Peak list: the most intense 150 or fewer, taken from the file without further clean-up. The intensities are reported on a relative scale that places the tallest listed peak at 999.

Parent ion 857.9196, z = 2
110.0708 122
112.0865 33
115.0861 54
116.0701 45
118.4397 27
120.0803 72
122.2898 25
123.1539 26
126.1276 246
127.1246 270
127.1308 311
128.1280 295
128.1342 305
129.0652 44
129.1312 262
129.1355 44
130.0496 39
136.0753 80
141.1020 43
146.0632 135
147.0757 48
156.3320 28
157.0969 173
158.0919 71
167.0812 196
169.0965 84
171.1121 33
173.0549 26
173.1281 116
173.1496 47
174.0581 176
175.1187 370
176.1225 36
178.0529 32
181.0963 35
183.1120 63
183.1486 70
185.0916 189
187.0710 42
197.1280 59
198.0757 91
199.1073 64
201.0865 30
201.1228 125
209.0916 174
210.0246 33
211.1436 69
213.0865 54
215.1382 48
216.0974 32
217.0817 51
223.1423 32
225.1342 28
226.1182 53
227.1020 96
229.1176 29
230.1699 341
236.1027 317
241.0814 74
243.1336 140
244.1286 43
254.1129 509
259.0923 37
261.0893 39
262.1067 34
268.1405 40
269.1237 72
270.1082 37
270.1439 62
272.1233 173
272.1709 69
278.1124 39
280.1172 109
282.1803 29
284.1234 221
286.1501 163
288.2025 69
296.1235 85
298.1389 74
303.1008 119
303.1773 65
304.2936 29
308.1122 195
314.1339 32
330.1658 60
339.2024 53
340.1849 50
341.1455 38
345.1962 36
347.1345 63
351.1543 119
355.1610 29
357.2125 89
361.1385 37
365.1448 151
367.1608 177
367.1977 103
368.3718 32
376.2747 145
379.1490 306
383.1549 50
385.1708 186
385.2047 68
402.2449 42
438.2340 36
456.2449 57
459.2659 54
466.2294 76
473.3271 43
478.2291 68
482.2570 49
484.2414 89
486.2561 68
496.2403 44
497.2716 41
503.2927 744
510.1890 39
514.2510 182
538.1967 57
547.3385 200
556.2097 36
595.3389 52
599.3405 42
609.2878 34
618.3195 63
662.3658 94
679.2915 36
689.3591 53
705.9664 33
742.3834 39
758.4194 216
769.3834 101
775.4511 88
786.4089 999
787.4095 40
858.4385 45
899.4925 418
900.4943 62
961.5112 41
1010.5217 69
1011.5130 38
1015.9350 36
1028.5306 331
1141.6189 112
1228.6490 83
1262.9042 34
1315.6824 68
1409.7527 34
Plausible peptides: {"(ac)-MEPSSLELPADTVQR": 0.99}
Calculated monoisotopic mass: 1713.8244 Da; Precursor mass error: +0.2 ppm; Matched intensity: 50%; Bonds covered: 14 of 14; Precursor neutral mass: 1713.825 Da; Residues the ladder does not order: none
Fragment assignments: imm R-17 112.0865; reporter ion 126.1276; reporter ion 127.1246; reporter ion 127.1308; reporter ion 128.1280; reporter ion 128.1342; reporter ion 129.1312; reporter ion 129.1355; a1 146.0632; y1-17 158.0919; b1 174.0581; y1 175.1187; y1 13C 176.1225; internal PSS-18 254.1129; internal PSS 272.1233; internal LPA 282.1803; internal PAD 284.1234; y2-17 286.1501; internal EPS-18 296.1235; b2 303.1008; y2 303.1773; internal EPS 314.1339; internal SLE 330.1658; internal ELP 340.1849; internal PADT 385.1708; internal PSSL 385.2047; y3 402.2449; internal PADTV 484.2414; y4 503.2927; internal PSSLE 514.2510; b5-18 556.2097; y5 618.3195; y6 689.3591; y7-17 769.3834; y7 786.4089; y7 13C 787.4095; y8 899.4925; y8 13C 900.4943; y9-18 1010.5217; y9 1028.5306; y10 1141.6189; y11 1228.6490; y12 1315.6824

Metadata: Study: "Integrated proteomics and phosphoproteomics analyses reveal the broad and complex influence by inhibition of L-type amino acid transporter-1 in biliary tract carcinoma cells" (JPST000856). Source species: Homo sapiens. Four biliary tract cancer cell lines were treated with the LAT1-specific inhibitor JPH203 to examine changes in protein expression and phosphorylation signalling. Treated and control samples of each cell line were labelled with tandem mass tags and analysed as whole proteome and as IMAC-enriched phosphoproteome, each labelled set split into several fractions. Conditions of this sample: strain: HuCCT1; material: biliary tract cancer cells; extract: whole proteome. Proteolytic enzyme: trypsin. Measured on Q Exactive.